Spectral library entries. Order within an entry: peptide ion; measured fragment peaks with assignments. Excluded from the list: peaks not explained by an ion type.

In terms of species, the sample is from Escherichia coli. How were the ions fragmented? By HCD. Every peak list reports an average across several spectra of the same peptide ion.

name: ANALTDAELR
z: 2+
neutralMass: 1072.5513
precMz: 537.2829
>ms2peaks
888.478 / 313 = y_8; 817.441 / 496 = y_7; 704.357 / 999 = y_6; 603.310 / 304 = y_5; 528.764 / 180 = parent-NH3 2+;
488.282 / 328 = y_4; 288.203 / 219 = y_2; 257.124 / 642 = b_3; 186.087 / 761 = b_2; 175.119 / 540 = y_1;
169.061 / 185 = b_2-NH3; 158.093 / 188 = a_2
Confidence in the match: 0.99

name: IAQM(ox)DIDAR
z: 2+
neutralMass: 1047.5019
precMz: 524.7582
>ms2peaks
736.326 / 505 = y_6; 589.295 / 252 = y_5; 423.690 / 331 = y_7-H2O 2+; 361.185 / 296 = y_3; 246.157 / 869 = y_2;
185.129 / 369 = b_2; 175.119 / 999 = y_1; 157.134 / 400 = a_2; 101.072 / 356 = Imm-Q
Confidence in the match: 0.99

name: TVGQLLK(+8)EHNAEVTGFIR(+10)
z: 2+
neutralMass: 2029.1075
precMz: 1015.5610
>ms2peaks
1531.830 / 238 = y_13; 1418.746 / 495 = y_12; 1282.638 / 684 = y_11; 1264.621 / 134 = y_11-H2O; 1153.595 / 896 = y_10;
902.495 / 394 = y_8; 831.458 / 221 = y_7; 702.415 / 365 = y_6; 603.348 / 241 = y_5; 577.299 / 126 = y_10 2+;
502.299 / 180 = y_4; 499.287 / 189 = b_5; 481.275 / 224 = b_5-H2O; 386.202 / 336 = b_4; 323.146 / 164 = internal HNA;
299.171 / 480 = internal GQL; 285.155 / 217 = internal VGQ; 267.108 / 137 = internal EH; 258.144 / 147 = b_3; 201.123 / 883 = b_2;
185.127 / 587 = y_1; 173.128 / 999 = a_2; 120.081 / 357 = Imm-F; 110.071 / 801 = Imm-H; 101.071 / 332 = Imm-Q
Confidence in the match: 0.99